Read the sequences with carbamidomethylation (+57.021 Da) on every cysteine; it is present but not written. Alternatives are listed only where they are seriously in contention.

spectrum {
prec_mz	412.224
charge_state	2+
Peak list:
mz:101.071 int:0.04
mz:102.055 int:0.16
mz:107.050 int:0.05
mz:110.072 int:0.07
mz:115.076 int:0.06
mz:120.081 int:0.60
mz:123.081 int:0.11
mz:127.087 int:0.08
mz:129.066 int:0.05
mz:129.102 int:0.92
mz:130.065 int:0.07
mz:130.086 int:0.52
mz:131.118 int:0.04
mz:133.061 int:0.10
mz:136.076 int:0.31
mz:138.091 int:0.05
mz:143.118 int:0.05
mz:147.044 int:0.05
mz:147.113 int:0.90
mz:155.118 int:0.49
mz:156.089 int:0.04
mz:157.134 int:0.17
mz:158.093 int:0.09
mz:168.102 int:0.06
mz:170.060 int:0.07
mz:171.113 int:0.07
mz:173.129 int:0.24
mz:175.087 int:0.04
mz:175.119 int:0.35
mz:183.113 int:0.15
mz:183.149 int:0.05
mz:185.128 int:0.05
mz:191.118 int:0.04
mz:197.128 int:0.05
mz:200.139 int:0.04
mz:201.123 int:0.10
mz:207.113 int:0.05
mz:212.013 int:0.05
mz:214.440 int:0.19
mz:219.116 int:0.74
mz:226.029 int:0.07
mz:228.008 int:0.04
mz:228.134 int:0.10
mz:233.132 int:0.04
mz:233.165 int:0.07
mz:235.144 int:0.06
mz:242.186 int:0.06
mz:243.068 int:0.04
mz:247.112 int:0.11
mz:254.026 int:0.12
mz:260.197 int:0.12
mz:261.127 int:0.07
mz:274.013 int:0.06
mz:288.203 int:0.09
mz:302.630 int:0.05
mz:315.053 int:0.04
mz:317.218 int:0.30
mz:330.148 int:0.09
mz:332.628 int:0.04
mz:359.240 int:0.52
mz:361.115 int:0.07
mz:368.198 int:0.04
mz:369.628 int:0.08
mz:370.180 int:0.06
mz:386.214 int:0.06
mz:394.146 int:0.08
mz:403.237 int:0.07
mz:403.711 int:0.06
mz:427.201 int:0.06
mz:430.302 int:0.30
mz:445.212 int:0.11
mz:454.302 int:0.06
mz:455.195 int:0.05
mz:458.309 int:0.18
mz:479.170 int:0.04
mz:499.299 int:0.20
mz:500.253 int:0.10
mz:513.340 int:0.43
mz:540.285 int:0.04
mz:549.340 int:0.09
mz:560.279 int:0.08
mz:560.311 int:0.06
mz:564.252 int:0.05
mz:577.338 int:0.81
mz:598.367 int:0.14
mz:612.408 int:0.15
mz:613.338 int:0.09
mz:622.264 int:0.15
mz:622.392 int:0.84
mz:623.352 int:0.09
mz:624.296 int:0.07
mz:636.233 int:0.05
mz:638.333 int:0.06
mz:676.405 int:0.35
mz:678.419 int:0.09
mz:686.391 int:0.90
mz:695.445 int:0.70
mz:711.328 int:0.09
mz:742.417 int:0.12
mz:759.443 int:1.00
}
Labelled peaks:
y1 +K: 147.113
y2 +I: 260.197
y3 +G: 317.218
y4 +L: 430.302
y5 +M[Oxidation]: 577.338
y6 +V: 676.405
b2 +M[Oxidation]V: 247.112
b3 +M[Oxidation]: 394.146
b5 +LG: 564.252
y1-H2O: 129.102
y1-NH3: 130.086
y2-H2O: 242.186
y5-CH4SO: 513.340
y5-NH3: 560.311
y6-CH4SO: 612.408
b2-CH4SO: 183.113
b3-CH4SO: 330.148
b5-CH4SO: 500.253
b6-CH4SO: 613.338
a2: 219.116
prec-NH3++: 403.711
Possible peptides: {"M[Oxidation]VM[Oxidation]LGIK": "99%"}
PTMs: oxidation on M1 and oxidation on M3
Theoretical neutral mass: 822.4343 Da
Matched intensity: 37%
Bonds covered: 6 of 6
Order not shown by the fragments: none

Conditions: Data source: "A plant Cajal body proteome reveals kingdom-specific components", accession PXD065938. Species of origin: Nicotiana benthamiana. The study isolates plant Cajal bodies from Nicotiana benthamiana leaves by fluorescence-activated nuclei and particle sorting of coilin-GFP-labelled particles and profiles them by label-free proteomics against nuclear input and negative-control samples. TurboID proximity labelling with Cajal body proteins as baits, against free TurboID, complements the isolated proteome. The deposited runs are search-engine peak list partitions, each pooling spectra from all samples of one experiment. Cleaved with trypsin. Multiply charged fragments may be listed at their singly charged m/z, since the data were charge-deconvoluted.